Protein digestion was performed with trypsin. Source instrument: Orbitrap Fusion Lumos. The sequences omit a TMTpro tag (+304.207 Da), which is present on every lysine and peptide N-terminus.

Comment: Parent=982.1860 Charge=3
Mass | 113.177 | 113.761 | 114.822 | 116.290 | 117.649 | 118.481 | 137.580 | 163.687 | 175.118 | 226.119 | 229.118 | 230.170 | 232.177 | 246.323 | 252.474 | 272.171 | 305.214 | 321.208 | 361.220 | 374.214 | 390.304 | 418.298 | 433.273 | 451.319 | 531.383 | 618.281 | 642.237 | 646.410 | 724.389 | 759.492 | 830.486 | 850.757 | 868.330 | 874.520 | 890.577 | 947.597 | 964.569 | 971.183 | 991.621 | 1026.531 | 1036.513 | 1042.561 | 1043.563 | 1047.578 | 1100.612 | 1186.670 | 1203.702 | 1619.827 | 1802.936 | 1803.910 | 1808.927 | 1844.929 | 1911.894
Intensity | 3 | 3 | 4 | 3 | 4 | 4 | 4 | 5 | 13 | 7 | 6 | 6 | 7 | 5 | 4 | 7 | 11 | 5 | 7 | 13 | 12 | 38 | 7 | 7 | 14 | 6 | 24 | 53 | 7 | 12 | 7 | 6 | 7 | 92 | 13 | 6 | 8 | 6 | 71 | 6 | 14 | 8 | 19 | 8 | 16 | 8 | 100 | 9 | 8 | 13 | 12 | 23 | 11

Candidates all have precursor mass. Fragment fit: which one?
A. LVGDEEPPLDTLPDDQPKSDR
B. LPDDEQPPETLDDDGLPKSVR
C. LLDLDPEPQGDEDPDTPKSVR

Answer: C
Matched b and y ions stand at 3 for A, 4 for B and 14 for C.

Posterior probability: 0.99
Peak labels: y1 175.118 | internal-PQ 226.119 | internal-LD 229.118 | tag ion 305.214 | y3 361.220 | a1 390.304 | b1 418.298 | b2 531.383 | internal-PQGDED 642.237 | b3 646.410 | y10 2+ 724.389 | b4 759.492 | b5 874.520 | y5 890.577 | y6 991.621 | b7 1100.612 | y8-NH3 1186.670 | y8 1203.702 | y12 1619.827 | y14 1844.929